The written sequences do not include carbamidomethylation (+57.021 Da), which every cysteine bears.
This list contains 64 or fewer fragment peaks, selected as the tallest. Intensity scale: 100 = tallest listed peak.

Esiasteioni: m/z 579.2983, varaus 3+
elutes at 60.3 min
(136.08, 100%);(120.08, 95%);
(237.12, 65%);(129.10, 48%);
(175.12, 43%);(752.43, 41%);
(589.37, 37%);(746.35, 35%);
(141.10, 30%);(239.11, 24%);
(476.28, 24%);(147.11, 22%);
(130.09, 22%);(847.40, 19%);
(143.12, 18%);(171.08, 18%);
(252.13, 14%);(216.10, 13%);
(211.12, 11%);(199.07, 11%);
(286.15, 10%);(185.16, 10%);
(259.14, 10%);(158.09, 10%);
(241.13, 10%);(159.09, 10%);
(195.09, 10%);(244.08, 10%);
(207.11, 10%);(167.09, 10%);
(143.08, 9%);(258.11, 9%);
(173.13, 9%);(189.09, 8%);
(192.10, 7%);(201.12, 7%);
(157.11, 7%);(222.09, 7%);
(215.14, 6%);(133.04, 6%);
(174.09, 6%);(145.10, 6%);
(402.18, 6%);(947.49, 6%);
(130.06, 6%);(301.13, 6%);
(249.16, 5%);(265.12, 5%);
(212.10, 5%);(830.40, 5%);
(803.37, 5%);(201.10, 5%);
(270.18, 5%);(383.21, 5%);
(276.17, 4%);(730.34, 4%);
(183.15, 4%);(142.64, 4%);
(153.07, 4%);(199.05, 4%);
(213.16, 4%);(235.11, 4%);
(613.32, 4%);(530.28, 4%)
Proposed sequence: REPFTDTHYLSLTR, confident
Calculated monoisotopic mass: 1734.8689 Da | Share of listed intensity explained: 53% | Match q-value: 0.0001 | Species: Homo sapiens | Order taken from the database: R1-E2, T5-D6, S11-L12
Peak identities:
(136.08, 100%) (Imm-Y);(120.08, 95%) (Imm-F);
(237.12, 65%) (?);(129.10, 48%) (?);
(175.12, 43%) (y1);(752.43, 41%) (y6);
(589.37, 37%) (y5);(746.35, 35%) (b6);
(141.10, 30%) (?);(239.11, 24%) (int TH);
(476.28, 24%) (y4);(147.11, 22%) (?);
(130.09, 22%) (?);(847.40, 19%) (b7);
(143.12, 18%) (?);(171.08, 18%) (?);
(252.13, 14%) (?);(216.10, 13%) (?);
(211.12, 11%) (int TH-CO);(199.07, 11%) (?);
(286.15, 10%) (b2);(185.16, 10%) (?);
(259.14, 10%) (y2-NH3);(158.09, 10%) (y1-NH3);
(241.13, 10%) (?);(159.09, 10%) (?);
(195.09, 10%) (?);(244.08, 10%) (?);
(207.11, 10%) (?);(167.09, 10%) (?);
(143.08, 9%) (?);(258.11, 9%) (?);
(173.13, 9%) (int LS-CO);(189.09, 8%) (?);
(192.10, 7%) (?);(201.12, 7%) (int LS);
(157.11, 7%) (y1-H2O);(222.09, 7%) (?);
(215.14, 6%) (int LT);(133.04, 6%) (?);
(174.09, 6%) (?);(145.10, 6%) (?);
(402.18, 6%) (int THY);(947.49, 6%) (?);
(130.06, 6%) (?);(301.13, 6%) (int HY);
(249.16, 5%) (?);(265.12, 5%) (?);
(212.10, 5%) (?);(830.40, 5%) (?);
(803.37, 5%) (?);(201.10, 5%) (?);
(270.18, 5%) (?);(383.21, 5%) (b3);
(276.17, 4%) (y2);(730.34, 4%) (?);
(183.15, 4%) (?);(142.64, 4%) (?);
(153.07, 4%) (?);(199.05, 4%) (?);
(213.16, 4%) (?);(235.11, 4%) (?);
(613.32, 4%) (b5-H2O);(530.28, 4%) (b4)

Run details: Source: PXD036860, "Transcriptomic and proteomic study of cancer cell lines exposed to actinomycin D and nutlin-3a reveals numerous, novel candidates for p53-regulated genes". In terms of species, the sample is from Homo sapiens. The digesting enzyme was trypsin. Spectra were acquired by HCD fragmentation; the instrument was Q Exactive.